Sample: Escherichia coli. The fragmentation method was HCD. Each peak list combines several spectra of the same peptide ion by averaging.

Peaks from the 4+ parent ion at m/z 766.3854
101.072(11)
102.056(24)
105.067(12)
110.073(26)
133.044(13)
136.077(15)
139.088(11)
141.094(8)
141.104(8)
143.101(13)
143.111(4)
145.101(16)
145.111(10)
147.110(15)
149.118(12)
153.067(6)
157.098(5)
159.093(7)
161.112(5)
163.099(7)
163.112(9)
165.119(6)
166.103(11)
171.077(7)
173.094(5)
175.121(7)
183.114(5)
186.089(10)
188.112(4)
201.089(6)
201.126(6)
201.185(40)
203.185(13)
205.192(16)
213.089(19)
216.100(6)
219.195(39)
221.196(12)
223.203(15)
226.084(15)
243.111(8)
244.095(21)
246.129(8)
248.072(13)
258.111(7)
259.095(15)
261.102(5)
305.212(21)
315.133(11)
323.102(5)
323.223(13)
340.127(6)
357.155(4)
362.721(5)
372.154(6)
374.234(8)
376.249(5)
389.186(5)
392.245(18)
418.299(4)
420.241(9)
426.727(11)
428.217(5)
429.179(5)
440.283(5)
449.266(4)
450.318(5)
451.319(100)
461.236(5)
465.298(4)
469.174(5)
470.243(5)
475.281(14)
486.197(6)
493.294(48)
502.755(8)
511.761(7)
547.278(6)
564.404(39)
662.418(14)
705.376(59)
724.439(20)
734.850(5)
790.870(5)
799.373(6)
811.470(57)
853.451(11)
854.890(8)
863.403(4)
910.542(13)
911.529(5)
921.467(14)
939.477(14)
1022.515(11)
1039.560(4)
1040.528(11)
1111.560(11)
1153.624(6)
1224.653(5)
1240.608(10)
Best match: [iTRAQ8plex]-STPDFSTAENNQELANEVSC[Carbamidomethyl]LK[iTRAQ8plex]
Est. probability: 99%
Elemental formula: C115[13C]14H208N34[15N]2O47S | Calculated mass: 3061.5124 Da | Cleavages seen: 14 of 21 | Source protein: Uncharacterized protein YecF (yecF, P0AD07) | Protein positions: 2-23 | Taxon: Escherichia coli | Order taken from the database: P3-D4, F5-S6, N10-L14, N16-E17
Peak assignments: 101.072 -> immonium Q | 102.056 -> immonium E | 133.044 -> immonium C(cam) | 305.212 -> intact tag | 315.133 -> int. AEN | 357.155 -> int. NNQ | 362.721 -> y3 2+ | 372.154 -> int. NQE | 392.245 -> b1 | 428.217 -> int. ELAN | 429.179 -> int. AENN | 451.319 -> y1 | 465.298 -> a2 | 475.281 -> b2-H2O | 486.197 -> int. ENNQ | 493.294 -> b2 | 564.404 -> y2 | 705.376 -> b4 | 724.439 -> y3 | 811.470 -> y4 | 910.542 -> y5 | 921.467 -> b6-H2O | 939.477 -> b6 | 1022.515 -> b7-H2O | 1040.528 -> b7 | 1111.560 -> b8 | 1153.624 -> y7 | 1224.653 -> y8 | 1240.608 -> b9